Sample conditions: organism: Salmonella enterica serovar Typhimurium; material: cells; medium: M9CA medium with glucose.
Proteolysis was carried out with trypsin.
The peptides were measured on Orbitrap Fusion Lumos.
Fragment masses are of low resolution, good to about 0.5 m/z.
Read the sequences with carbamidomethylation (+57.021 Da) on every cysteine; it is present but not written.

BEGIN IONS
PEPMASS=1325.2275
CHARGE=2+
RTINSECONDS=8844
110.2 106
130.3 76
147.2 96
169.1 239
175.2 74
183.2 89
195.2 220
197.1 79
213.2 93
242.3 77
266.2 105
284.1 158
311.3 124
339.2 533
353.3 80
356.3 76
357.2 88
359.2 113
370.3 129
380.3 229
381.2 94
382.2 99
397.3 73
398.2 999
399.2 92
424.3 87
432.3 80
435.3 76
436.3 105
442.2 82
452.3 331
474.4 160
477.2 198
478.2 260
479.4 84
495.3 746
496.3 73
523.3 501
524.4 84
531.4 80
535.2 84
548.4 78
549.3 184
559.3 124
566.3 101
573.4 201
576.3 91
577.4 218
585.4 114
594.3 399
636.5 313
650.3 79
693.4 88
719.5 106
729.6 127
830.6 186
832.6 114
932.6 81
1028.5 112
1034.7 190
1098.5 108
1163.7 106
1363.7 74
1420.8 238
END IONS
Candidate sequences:
  [+42.0106]-LGANPVPLQLAIGAEEGFTGVVDLVK [0.85]
Modified residues: acetylation on the N-terminus | Molecular formula: C121H197N29O37 | Calculated mass: 2648.4425 Da | Mass error: -0.8 ppm | Explained intensity: 56% | Bonds covered: 16 of 25 | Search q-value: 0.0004
Assigned peaks:
  398.2 b4
  495.3 b5
  594.3 b6
  478.2 b5-NH3
  1420.8 y14
  380.3 b4-H2O
  195.2 b2-H2O
  577.4 b6-NH3
  573.4 y5
  477.2 b5-H2O
  1034.7 y10
  830.6 y8
  474.4 y4
  284.1 b3
  370.3 a4
  729.6 y7
  359.2 y3
  1028.5 y20++ or b10-NH3
  1163.7 y11
  266.2 b3-H2O
  566.3 a6
  147.2 y1
  213.2 b2
  399.2 b4 13C
  576.3 b6-H2O
  479.4 b5-NH3 13C
  932.6 b9
  130.3 y1-NH3
  1363.7 y13
  496.3 b5 13C